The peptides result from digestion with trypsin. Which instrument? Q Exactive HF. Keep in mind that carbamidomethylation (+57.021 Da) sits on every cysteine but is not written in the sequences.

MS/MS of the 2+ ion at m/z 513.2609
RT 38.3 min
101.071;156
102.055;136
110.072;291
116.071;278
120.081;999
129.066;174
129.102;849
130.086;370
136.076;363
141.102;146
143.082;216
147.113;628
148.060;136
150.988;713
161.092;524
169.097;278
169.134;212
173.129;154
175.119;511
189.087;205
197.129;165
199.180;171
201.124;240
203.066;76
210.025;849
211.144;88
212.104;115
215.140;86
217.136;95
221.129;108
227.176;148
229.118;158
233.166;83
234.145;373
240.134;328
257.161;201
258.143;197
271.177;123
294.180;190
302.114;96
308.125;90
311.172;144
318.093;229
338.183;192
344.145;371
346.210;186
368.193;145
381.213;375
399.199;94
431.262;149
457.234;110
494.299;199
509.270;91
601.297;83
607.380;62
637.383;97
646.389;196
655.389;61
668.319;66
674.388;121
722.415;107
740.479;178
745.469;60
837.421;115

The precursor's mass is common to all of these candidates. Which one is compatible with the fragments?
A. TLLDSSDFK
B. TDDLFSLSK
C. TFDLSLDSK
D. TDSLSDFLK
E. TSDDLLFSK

E
How many b and y ions does each candidate match? 3 for A, 2 for B, 2 for C, 2 for D and 7 for E.

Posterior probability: 0.99
Fragment ions:
  120.081 immonium F
  129.102 y1-H2O
  130.086 y1-NH3
  147.113 y1
  161.092 a2
  189.087 b2
  234.145 y2
  318.093 int(SDD)
  344.145 int(DDL)
  381.213 y3
  494.299 y4
  607.380 y5
  722.415 y6